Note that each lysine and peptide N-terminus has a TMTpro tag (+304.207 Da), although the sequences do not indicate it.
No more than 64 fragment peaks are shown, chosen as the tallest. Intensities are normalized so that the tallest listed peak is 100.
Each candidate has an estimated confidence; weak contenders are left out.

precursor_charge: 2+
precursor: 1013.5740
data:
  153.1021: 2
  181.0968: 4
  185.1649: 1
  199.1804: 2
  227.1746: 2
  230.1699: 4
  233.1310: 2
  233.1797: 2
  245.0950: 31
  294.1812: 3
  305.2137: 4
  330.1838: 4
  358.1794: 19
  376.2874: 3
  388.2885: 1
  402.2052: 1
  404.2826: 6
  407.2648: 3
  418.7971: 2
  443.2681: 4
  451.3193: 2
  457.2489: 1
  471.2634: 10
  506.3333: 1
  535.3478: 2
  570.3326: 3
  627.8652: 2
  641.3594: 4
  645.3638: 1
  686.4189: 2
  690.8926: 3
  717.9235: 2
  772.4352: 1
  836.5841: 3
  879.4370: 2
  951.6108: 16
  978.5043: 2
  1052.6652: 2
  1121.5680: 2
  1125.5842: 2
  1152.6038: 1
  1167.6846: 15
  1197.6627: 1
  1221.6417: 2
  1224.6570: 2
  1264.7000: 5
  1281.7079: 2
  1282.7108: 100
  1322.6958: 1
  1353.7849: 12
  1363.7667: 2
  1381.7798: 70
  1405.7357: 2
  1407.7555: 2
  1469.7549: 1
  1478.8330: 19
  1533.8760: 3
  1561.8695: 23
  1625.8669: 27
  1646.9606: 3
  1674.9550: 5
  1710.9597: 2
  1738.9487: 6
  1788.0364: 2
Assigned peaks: 1282.7108 is b6+; 1381.7798 is b7+; 245.0950 is int(PM(ox)); 1625.8669 is b9+; 1561.8695 is b9-CH4SO+; 358.1794 is int(PM(ox)I); 1478.8330 is b8+; 951.6108 is b3+; 1167.6846 is b5+; 1353.7849 is a7+; 471.2634 is int(PM(ox)IL); 1738.9487 is b10+; 404.2826 is b1+; 1264.7000 is b6-H2O+; 1674.9550 is b10-CH4SO+; 305.2137 is whole tag; 376.2874 is a1+; 836.5841 is b2+; 570.3326 is int(PM(ox)ILV); 1363.7667 is b7-H2O+; 1710.9597 is a10+; 227.1746 is int(IL); 199.1804 is int(IL-CO); 1788.0364 is b11-CH4SO+; 1052.6652 is b4+; 457.2489 is int(VPM(ox)I); 645.3638 is y6+
Putative peptide: VKDTDDVPM(ox)ILVG (confidence 80%); or VKDTDDVP(ox)MILVG (confidence 20%)
The peaks do not settle the modification site.
Protein match: Ras-related protein Rap-1b (Rap1b, Q99JI6) | Residues: 103-115 | Taxon: Mus musculus

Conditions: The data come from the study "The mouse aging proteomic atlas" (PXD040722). Sampled organism(s): Mus musculus. The sample: strain: C57BL/6J; genotype: wild type; mixed in run: ages 6, 15, 24 and 30 months. The peptides come from proteins digested with trypsin. The measurements were made on Orbitrap Fusion Lumos.